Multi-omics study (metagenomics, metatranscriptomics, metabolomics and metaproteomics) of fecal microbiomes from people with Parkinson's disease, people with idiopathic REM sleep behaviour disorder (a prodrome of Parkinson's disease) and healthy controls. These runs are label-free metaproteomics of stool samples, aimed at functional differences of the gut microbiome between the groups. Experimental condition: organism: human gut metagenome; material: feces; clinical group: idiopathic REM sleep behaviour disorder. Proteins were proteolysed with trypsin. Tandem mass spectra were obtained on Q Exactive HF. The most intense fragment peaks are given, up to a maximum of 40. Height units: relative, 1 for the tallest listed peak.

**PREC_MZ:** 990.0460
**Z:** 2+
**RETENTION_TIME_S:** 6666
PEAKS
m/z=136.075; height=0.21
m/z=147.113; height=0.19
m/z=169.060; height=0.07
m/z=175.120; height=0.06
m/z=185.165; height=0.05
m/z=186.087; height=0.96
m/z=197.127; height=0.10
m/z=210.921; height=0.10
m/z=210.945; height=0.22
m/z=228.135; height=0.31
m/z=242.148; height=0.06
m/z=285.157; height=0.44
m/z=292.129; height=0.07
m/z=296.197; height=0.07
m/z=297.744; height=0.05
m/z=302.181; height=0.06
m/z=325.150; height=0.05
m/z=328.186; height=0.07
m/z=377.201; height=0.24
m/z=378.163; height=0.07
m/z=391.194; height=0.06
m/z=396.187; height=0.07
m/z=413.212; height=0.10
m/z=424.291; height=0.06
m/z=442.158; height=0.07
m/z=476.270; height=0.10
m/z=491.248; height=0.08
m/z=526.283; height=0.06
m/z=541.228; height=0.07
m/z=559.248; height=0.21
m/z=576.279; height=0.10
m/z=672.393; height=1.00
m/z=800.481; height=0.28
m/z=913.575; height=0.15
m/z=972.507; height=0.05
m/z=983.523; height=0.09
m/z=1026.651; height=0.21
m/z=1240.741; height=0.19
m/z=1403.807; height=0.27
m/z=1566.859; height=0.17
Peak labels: 147.113 [y1 +K], 377.201 [y3 +TE], 476.270 [y4 +V], 672.393 [y6 +PV], 800.481 [y7 +K], 913.575 [y8 +L], 1026.651 [y9 +I], 1240.741 [y11 +DV], 1403.807 [y12 +Y], 1566.859 [y13 +Y], 186.087 [b2 +AN], 285.157 [b3 +V], 413.212 [b4 +Q], 576.279 [b5 +Y], 169.060 [b2-NH3], 396.187 [b4-NH3], 559.248 [b5-NH3], 197.127 [int PV], 228.135 [int VQ], 292.129 [int QY], 296.197 [int PVV], 328.186 [int DVI], 378.163 [int YDV], 391.194 [int VQY], 424.291 [int KPVV], 442.158 [int YYD], 491.248 [int YDVI], 526.283 [int PVVTE], 541.228 [int YYDV], 136.075 [immonium Y]
Peptide: ANVQYYDVILKPVVTEK (secure, 99%)
Mods: none; Matched intensity: 88%